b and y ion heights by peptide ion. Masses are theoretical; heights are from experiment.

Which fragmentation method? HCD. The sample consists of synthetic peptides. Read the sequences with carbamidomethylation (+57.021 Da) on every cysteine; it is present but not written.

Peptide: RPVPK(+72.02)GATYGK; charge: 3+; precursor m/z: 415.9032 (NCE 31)
893.473  7 y8
879.505  1 b8
796.420  13 y7
778.457  1 b7
707.420  11 b6
650.398  7 b5
596.304  100 y6
550.298  3 b10++
545.301  4 y10++
539.282  12 y5
496.774  27 y9++
468.245  30 y4
450.282  18 b4
447.240  77 y8++
440.256  1 b8++
398.714  8 y7++
367.198  31 y3
353.230  96 b3
325.703  5 b5++
270.145  2 y5++
254.161  69 b2
234.626  3 y4++
225.645  1 b4++
204.134  41 y2
147.113  23 y1
127.584  1 b2++

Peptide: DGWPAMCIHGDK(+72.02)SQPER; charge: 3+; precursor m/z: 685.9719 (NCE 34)
1238.612  24 y10
1125.528  99 y9
988.469  100 y8
931.448  15 y7
816.421  37 y6
619.810  7 y10++
616.305  19 y5
563.268  33 y9++
529.273  9 y4
456.188  3 b4
401.214  33 y3
359.135  18 b3
304.162  3 y2
175.119  27 y1
173.056  5 b2

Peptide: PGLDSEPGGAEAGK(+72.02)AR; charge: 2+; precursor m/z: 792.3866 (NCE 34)
1486.713  4 y15
1429.692  2 y14
1316.608  8 y13
1201.581  13 y12
1114.549  7 y11
985.506  100 y10
888.453  5 y9
831.432  4 y8
703.373  2 y6
599.267  9 b6
574.331  7 y5
503.294  3 y4
493.257  4 y10++
470.225  3 b5
383.193  27 b4
268.166  7 b3
246.156  2 y2
175.119  20 y1
155.081  13 b2

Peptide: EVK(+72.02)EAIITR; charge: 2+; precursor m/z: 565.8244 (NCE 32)
1001.599  1 y8
902.531  48 y7
742.398  1 b6
702.414  100 y6
629.314  2 b5
573.372  80 y5
558.277  2 b4
502.335  33 y4
501.303  4 y8++
451.769  24 y7++
429.234  10 b3
389.251  41 y3
287.190  1 y5++
276.167  28 y2
251.671  1 y4++
229.118  10 b2
175.119  41 y1

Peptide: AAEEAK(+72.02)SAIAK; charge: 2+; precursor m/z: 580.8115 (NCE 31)
1089.579  3 y10
1018.542  33 y9
1014.510  1 b10
889.499  57 y8
830.389  2 b8
760.456  65 y7
759.352  2 b7
689.419  42 y6
672.320  8 b6
545.293  5 y10++
509.774  4 y9++
489.303  63 y5
472.204  14 b5
445.253  3 y8++
402.271  19 y4
401.167  16 b4
380.732  17 y7++
345.213  12 y6++
331.234  17 y3
272.124  32 b3
218.150  52 y2
147.113  31 y1
143.081  100 b2

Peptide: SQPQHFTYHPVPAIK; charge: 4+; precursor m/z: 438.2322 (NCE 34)
1172.646  3 y10
1025.578  7 y9
924.530  2 y8
761.467  3 y7
655.356  7 y11++
624.408  36 y6
586.827  5 y10++
527.355  6 y5
513.293  1 y9++
512.277  3 y13+++
428.287  100 y4
413.696  2 b7++
381.237  5 y7++
363.172  9 b6++
331.234  7 y3
312.708  9 y6++
260.197  18 y2
216.098  34 b2
214.647  2 y4++
147.113  30 y1

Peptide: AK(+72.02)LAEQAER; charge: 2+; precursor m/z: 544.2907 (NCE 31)
1016.537  1 y8
816.421  100 y7
784.420  2 b7
713.383  2 b6
703.337  73 y6
632.300  13 y5
508.772  4 y8++
503.257  12 y4
457.235  1 b8++
456.282  1 b4
385.245  30 b3
375.199  6 y3
357.195  6 b6++
352.172  8 y6++
316.654  2 y5++
304.162  8 y2
293.166  2 b5++
272.160  92 b2
252.132  2 y4++
175.119  41 y1